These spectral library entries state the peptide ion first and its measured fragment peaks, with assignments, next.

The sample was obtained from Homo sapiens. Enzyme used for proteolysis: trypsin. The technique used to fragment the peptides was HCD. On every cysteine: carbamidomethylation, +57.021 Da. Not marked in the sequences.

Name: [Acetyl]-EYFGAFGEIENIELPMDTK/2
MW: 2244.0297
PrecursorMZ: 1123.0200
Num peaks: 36
169.10 5
175.12 10
197.13 5
215.14 5
232.01 5
248.16 8 y2
276.13 10 internal FGA
299.10 7
307.13 28 a2
312.15 7
317.11 9 b2-H2O
333.16 6 internal GAFG
334.14 8 internal FGE
335.12 23 b2
464.18 13 b3-H2O
481.21 5
482.19 10 b3
521.20 10 b4-H2O
539.21 12 b4
591.28 100 y5
592.24 5 b5-H2O
610.25 24 b5
673.77 6
704.36 25 y6
786.35 7
823.41 7
833.41 9 y7
874.43 7
913.49 8
1060.52 7 y9
1189.57 9 y10
1488.71 22 y13
1489.73 8
1519.09 7
1635.78 10 y14
1762.87 6
Match confidence: almost certain

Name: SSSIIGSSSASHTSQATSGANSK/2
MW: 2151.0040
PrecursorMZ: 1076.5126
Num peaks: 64
147.11 8 y1
173.13 10
175.12 12
226.08 11
234.14 31 y2
244.09 74 b3-H2O
262.10 27 b3
329.18 25
339.17 9
347.19 33 a4
348.19 55 y3
357.18 85 b4-H2O
375.19 50 b4
417.22 31
418.22 35
419.23 36 y4
452.25 8
460.28 8 a5
476.25 42 y5
488.28 13 b5
489.27 7
563.28 50 y6
664.33 42 y7
701.34 10 b8-H2O
735.36 46 y8
832.88 26 y18++
880.92 9 y19-NH3++
889.42 13 y19++
950.46 35 y10
955.50 24
972.53 39
1032.53 9
1051.50 62 y11
1058.54 33
1059.01 10
1059.52 53
1067.51 41 precursor-H2O++
1068.01 71 precursor-NH3++
1074.54 8
1082.56 8
1083.51 10 b12-H2O
1101.53 11 b12
1102.50 8
1188.57 49 y12
1202.56 14 b13
1275.58 59 y13
1276.61 35
1277.59 10
1346.64 22 y14
1417.66 23 b15
1433.67 37 y15
1488.70 12 b16
1489.71 14 b16 M+1
1517.32 9
1520.70 38 y16
1589.76 22 b17
1590.73 23
1607.71 29 y17
1647.74 20 y18-NH3
1658.77 10 b18-H2O
1664.76 100 y18
1777.85 17 y19
1778.83 25
2088.97 9
Match confidence: almost certain

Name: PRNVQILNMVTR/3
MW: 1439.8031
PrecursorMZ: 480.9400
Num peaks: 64
110.07 25
115.09 14
120.08 32
129.07 11
129.10 27
130.09 14
133.04 12
136.08 49
147.11 22
173.13 17
175.12 42 y1
183.15 9
187.09 14
187.14 11
197.13 15
201.12 16
215.14 25
226.12 19
230.13 16
246.09 10
246.13 14
253.10 9
258.12 9
259.14 12 y2-NH3
260.20 15
272.17 52
276.17 18 y2
303.18 11
319.11 25
324.14 9
368.21 12 b3
375.23 28 y3
416.27 20
432.19 8
439.28 8 a4
454.97 12
467.27 20 b4
473.24 10
474.24 13
484.30 12
504.27 8
505.27 8
506.28 31 y4
553.32 29
567.34 8 a5
595.33 85 b5
603.29 15 y5-NH3
617.35 11
618.35 12
620.32 100 y5
664.41 8
666.41 13
680.42 34 a6
705.40 30
708.42 52 b6
716.39 10
717.42 13
733.41 37 y6
744.40 8
745.40 11
761.47 10
826.44 16
846.49 13 y7
939.52 8
Match confidence: highly likely